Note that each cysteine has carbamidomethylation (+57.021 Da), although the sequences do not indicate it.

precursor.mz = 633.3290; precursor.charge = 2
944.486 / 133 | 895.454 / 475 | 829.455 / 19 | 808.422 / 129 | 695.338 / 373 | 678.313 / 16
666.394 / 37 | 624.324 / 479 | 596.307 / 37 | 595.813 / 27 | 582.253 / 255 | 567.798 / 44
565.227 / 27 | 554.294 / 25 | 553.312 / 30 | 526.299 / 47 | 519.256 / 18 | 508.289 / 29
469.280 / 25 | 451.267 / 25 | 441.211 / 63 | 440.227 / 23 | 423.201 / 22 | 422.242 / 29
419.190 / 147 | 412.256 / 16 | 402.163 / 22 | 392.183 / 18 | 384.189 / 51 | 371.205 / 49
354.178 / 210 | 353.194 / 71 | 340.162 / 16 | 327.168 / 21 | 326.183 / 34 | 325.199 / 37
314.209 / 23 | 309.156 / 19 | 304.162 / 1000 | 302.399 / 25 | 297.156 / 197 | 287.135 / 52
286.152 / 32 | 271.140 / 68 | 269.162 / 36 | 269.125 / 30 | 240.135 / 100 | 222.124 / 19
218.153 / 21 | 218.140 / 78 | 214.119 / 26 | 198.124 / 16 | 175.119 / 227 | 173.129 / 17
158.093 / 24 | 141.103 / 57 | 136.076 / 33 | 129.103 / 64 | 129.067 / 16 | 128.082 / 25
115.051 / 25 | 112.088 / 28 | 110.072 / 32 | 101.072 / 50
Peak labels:
y1 +R: 175.119
y2 +E: 304.162
y3 +D: 419.190
y4 +Y: 582.253
y5 +L: 695.338
y6 +I: 808.422
y7 +S: 895.454
b2 +QK(+114.04): 371.205
y1-NH3: 158.093
y2-H2O: 286.152
y2-NH3: 287.135
y3-NH3: 402.163
y4-NH3: 565.227
y5-NH3: 678.313
b2-H2O: 353.194
b2-NH3: 354.178
b3-H2O: 440.227
b3-NH3: 441.211
b4-H2O: 553.312
b4-NH3: 554.294
b5-H2O: 666.394
b6-H2O: 829.455
b7-H2O: 944.486
a1: 101.072
p-H2O++: 624.324
int(SIL): 314.209
int(LYD): 392.183
imm. R-NH3: 112.088
imm. Y: 136.076
Likeliest peptide: QK(+114.04)SILYDER
Probability: 99%
Elemental formula: C54H88N16O19
Bonds covered: 7 of 8
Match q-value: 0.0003
Neutral mass: 1264.643 Da
Stretches of unproven order: Q1-K2

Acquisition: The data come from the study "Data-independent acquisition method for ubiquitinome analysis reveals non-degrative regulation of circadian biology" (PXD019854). Taxonomy: Homo sapiens. The sample: strain: U2OS; material: cells; treatment: MG132 (proteasome inhibitor); dose: 10 µM; time: 4 h; medium: DMEM with 10% fetal bovine serum; extract: diGly (K-ε-GG) antibody enrichment; fraction: pool P2. Enzymatic digestion was performed using trypsin. Instrument and fragmentation method: Q Exactive, HCD.